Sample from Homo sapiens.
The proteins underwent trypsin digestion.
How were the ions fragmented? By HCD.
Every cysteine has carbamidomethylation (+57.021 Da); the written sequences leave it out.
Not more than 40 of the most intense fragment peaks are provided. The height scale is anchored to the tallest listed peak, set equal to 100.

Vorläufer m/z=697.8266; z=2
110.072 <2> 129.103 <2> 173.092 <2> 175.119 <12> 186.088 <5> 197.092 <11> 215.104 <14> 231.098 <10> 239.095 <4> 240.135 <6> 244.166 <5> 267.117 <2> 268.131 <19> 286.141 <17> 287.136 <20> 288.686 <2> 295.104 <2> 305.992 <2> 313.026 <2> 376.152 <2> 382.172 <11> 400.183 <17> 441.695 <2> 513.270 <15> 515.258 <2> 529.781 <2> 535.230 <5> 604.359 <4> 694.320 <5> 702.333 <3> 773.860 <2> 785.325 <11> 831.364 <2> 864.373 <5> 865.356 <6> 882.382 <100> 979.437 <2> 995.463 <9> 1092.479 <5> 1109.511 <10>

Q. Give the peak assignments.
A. 175.119 is y1, 535.230 is y4, 785.325 is y6, 882.382 is y7, 441.695 is y7(2+), 995.463 is y8, 1109.511 is y9, 215.104 is b2, 286.141 is b3, 400.183 is b4, 513.270 is b5, 864.373 is y7-18, 865.356 is y7-17, 1092.479 is y9-17, 197.092 is b2-18, 268.131 is b3-18, 382.172 is b4-18, 173.092 is internal TA, 186.088 is internal AN, 287.136 is internal TAN

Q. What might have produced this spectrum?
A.
  [Acetyl]-ATANLPSYNMDR 99%

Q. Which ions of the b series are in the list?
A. b2, b3, b4 and b5.

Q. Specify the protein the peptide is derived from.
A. Ubiquitin-associated domain-containing protein 1 (UBAC1, Q9BSL1), residues 127 to 138.

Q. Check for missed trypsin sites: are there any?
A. No, none.

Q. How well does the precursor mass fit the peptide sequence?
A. The theoretical m/z is 697.8221, which gives an error of +6.5 ppm.